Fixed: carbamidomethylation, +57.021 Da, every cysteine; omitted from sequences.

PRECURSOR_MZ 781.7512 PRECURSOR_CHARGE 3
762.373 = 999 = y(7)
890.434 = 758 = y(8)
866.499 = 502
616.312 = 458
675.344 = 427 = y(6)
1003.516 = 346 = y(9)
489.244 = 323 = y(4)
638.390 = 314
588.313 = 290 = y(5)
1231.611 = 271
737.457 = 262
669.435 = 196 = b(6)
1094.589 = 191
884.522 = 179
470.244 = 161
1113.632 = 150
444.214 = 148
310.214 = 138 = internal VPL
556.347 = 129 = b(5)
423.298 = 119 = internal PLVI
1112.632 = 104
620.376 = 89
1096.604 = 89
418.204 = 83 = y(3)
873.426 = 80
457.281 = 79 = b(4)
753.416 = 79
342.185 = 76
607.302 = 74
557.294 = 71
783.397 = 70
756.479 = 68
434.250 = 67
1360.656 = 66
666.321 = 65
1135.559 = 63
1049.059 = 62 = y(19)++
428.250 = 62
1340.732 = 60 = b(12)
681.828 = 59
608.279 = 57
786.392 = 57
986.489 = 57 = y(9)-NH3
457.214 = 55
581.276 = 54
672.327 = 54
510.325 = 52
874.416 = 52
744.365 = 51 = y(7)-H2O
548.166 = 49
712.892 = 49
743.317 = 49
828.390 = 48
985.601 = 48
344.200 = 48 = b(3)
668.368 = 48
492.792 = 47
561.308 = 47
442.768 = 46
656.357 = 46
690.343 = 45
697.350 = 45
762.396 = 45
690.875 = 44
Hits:
#1 FVPLVIAQVEPM(+15.99)LQSSVANER, 70%
#2 FVP(+15.99)LVIAQVEPMLQSSVANER, 25%
Positional isomers that this scan does not fully resolve.

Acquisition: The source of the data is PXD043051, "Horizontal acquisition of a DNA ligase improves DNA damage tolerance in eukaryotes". The sample material stems from Adineta vaga. Conditions of this sample: material: whole animal soluble protein extract. Peptides were produced with trypsin as the protease. Instrument | timsTOF Pro.